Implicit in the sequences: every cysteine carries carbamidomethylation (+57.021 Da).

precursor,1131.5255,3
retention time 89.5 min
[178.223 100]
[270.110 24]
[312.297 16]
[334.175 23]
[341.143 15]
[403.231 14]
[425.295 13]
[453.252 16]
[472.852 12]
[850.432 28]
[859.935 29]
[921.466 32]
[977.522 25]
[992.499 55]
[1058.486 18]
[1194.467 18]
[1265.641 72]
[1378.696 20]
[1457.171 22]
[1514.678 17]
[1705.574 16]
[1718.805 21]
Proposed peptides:
  LGYFPGQCEWIYCPGDAISSVAASEK(+114.04)STGK (85%)
  LGYFPGQCEWIYCPGDAISSVAASEKSTGK(+114.04) (5%)
Chemical formula: C149H222N38O49S2; Mass error: +1.7 ppm; Matched intensity: 52%; Backbone bonds with an ion: 8 of 29; Source protein: Peptidylprolyl isomerase domain and WD repeat-containing protein 1 (PPWD1, Q96BP3); Residues: 173-202; Organism: Homo sapiens; Neutral mass: 3391.555 Da; Order taken from the database: L1-Y3, F4-Y12, P14-A17, S19-V21, S24-K30
Fragment matches (best match): 1265.641 is y12, 992.499 is y9, 921.466 is y8, 859.935 is y17^2+, 850.432 is y7, 270.110 is int(PGD), 334.175 is b3, 1378.696 is y13, 1514.678 is b12, 341.143 is int(PGDA)

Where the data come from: Sample organism: Homo sapiens. Sample details: strain: HEK293T; material: cells; genotype: mysterin RING finger mutant (H4014N) overexpression; extract: K-ε-GG ubiquitin remnant peptide enrichment. For digestion, trypsin was used. The instrument in this experiment was Orbitrap Fusion Lumos; ions were fragmented by HCD.